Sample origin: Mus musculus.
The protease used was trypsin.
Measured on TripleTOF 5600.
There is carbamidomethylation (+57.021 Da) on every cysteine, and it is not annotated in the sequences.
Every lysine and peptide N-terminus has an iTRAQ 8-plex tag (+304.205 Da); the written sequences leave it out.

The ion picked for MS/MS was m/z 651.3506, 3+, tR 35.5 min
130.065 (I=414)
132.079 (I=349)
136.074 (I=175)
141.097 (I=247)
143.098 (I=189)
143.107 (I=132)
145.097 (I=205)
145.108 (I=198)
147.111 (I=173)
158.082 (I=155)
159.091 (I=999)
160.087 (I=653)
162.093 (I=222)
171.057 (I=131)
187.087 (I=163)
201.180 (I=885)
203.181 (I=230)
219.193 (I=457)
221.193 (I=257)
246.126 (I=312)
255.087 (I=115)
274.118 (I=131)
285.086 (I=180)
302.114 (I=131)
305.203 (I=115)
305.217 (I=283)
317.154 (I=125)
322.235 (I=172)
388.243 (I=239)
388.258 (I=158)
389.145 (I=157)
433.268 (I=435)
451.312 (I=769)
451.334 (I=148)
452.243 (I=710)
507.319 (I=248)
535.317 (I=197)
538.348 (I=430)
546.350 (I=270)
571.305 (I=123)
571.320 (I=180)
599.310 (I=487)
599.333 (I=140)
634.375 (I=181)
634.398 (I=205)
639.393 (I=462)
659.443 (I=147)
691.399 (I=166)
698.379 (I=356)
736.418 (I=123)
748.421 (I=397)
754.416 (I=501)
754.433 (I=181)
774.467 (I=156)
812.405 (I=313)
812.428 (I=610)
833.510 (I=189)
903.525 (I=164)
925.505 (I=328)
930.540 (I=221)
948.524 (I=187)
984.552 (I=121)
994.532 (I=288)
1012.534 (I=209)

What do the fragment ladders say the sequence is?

The precursor ion (m/z 651.3506, charge 3+) has a neutral mass of 1951.030 Da.

Starting from water plus a proton (19.018), the y series reads from the C-terminus:
y1 451.312: +432.294 = K(+304.21)
y2 538.348: +87.036 = S
y3 639.393: +101.045 = T
y4 754.433: +115.040 = D
MH+ - last y ion: 1197.60 = a gap that this step does not resolve

For the b series, read from the N-terminus and start from a proton (1.007):
b1 452.243: +451.236 = M(+15.99) with the terminal +304.21
b2 599.310: +147.067 = F
b3 698.379: +99.069 = V
b? 812.428: +114.049 = a mass that would fit N, or G + G
b? 925.505: +113.077 = L/I
b? 1012.534: +87.029 = S

b 1012.534 plus y 754.433 differs from the neutral mass plus two protons by 186.08 = W

So far the sequence reads M(ox)FV<gap 114.049>LSWDTSK, with masses in place of the unread parts. Leu and Ile weigh the same, so both are written L.

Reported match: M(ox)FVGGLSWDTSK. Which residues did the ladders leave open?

Gap 114.049 -> GG (114.043)
Whole peptide: calculated 1951.033 Da, measured 1951.030.

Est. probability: 99%
Fragment annotation: y(1) at 451.31, y(2) at 538.35, y(3) at 639.39, y(4) at 754.43, b(1) at 452.24, b(2) at 599.31, b(3) at 698.38, b(5) at 812.43, b(6) at 925.51, b(7) at 1012.53, y(4)-18 at 736.42, b(2)-64 at 535.32, b(4)-64 at 691.40, b(5)-64 at 748.42, b(7)-18 at 994.53, a(2) at 571.32, int SWD at 389.15, Imm-W at 159.09